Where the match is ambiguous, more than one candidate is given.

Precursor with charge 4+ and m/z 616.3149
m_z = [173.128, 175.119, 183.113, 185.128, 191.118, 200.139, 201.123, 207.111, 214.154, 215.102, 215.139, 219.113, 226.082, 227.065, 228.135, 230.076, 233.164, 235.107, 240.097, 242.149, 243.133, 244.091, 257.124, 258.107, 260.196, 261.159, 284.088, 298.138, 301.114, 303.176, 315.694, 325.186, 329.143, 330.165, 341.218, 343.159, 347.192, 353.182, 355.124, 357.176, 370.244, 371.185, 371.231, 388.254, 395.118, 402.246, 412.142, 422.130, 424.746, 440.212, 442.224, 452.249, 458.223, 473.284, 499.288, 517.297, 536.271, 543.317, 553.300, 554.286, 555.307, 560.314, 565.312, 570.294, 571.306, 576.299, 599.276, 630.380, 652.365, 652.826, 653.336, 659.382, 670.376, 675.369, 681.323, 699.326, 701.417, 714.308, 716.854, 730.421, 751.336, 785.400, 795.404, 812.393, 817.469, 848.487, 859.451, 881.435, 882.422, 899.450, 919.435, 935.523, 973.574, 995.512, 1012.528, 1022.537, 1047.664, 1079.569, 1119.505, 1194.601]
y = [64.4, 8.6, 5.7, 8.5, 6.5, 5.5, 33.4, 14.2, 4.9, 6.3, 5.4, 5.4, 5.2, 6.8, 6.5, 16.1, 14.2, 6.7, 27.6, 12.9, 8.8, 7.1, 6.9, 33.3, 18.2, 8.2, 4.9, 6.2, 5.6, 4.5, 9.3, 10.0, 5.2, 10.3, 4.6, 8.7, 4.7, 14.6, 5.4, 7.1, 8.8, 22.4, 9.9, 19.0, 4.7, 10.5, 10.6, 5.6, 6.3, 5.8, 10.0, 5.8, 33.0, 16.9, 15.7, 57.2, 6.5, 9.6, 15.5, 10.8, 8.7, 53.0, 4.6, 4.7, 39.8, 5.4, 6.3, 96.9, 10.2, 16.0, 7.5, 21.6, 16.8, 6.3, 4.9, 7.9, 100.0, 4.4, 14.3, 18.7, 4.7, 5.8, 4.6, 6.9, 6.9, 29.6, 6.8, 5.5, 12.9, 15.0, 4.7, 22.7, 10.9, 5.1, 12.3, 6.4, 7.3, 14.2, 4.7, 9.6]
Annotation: 173.128 -> a2, 183.113 -> b2-H2O, 185.128 -> internal AL, 191.118 -> internal FA-CO, 200.139 -> internal NL-CO, 201.123 -> b2, 207.111 -> internal SF-CO, 214.154 -> internal QI-CO, 215.102 -> internal VD, 215.139 -> internal LE-CO, 219.113 -> internal FA, 228.135 -> internal NL, 230.076 -> internal DN, 235.107 -> internal SF, 240.097 -> internal EQ-H2O, 242.149 -> internal QI, 243.133 -> internal LE, 244.091 -> internal QD, 257.124 -> internal QQ, 258.107 -> internal EQ, 260.196 -> y2, 301.114 -> internal QDG, 315.694 -> y5^2, 329.143 -> internal VDN, 330.165 -> b3, 341.218 -> internal QIV, 343.159 -> internal DNL, 357.176 -> internal VEQ, 370.244 -> y3-H2O, 371.231 -> y3-NH3, 388.254 -> y3, 424.746 -> y7^2, 440.212 -> b4-H2O, 458.223 -> b4, 499.288 -> y4-H2O, 517.297 -> y4, 553.300 -> b5-H2O, 554.286 -> b5-NH3, 571.306 -> b5, 630.380 -> y5, 652.365 -> b6-H2O, 652.826 -> y12-H2O^2, 670.376 -> b6, 701.417 -> y6, 716.854 -> y13-H2O^2, 785.400 -> b7, 848.487 -> y7, 881.435 -> b8-H2O, 882.422 -> b8-NH3, 899.450 -> b8, 935.523 -> y8, 1012.528 -> b9, 1079.569 -> y10, 1194.601 -> y11
Leading candidate: TVEQIVDNLQQDGSSFALEQLK 0.99
Modified residues: none; Chemical formula: C106H172N28O39; Theoretical neutral mass: 2461.2336 Da; Mass error: -1.3 ppm; Matched intensity: 70%; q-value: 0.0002; From protein: 3-hydroxyisobutyryl-CoA hydrolase, mitochondrial (HIBCH, Q2HJ73); Residues: 276-297; Taxon: Bos taurus; Neutral mass: 2461.230 Da; Cleavage: one end was not made by the enzyme; Residues whose order the peaks leave open: T1-V2, G13-S14, L21-K22

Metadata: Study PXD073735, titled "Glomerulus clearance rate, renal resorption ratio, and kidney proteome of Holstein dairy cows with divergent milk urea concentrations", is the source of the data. Species sampled: Bos taurus. Recorded for this sample: strain: German Holstein; material: kidney cortex and medulla; medium: total mixed ration, 15% crude protein. Enzyme used for proteolysis: trypsin. The instrument used was Q Exactive HF.